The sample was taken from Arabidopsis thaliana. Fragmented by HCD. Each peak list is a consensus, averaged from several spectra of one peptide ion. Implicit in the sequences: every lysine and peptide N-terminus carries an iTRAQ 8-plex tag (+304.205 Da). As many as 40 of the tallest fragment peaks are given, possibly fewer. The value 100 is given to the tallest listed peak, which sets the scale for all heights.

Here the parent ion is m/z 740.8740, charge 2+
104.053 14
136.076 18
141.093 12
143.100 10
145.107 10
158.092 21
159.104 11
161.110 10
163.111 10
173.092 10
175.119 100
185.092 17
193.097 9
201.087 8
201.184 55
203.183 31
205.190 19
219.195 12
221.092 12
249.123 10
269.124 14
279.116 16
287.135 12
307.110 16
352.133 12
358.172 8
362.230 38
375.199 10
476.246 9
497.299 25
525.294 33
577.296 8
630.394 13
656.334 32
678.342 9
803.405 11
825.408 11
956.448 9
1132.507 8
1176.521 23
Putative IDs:
  GYMFTTTAER: 99%
PTMs: only the fixed ones; Calculated monoisotopic mass: 1479.7335 Da; Share of listed intensity explained: 58%; Stretches of unproven order: A8-E9
Fragment assignments:
- y1, 175.12
- b1, 362.23
- b2, 525.29
- b3, 656.33
- a2, 497.30
- y1-17, 158.09
- Y immonium, 136.08
- int MF, 279.12
- M immonium, 104.05
- y2-17, 287.14
- b4, 803.41
- y7, 825.41
- int FT, 249.12
- y3, 375.20
- int TA, 173.09
- y8, 956.45
- y4, 476.25
- y6, 678.34
- int AE, 201.09
- y5, 577.30
- y3-17, 358.17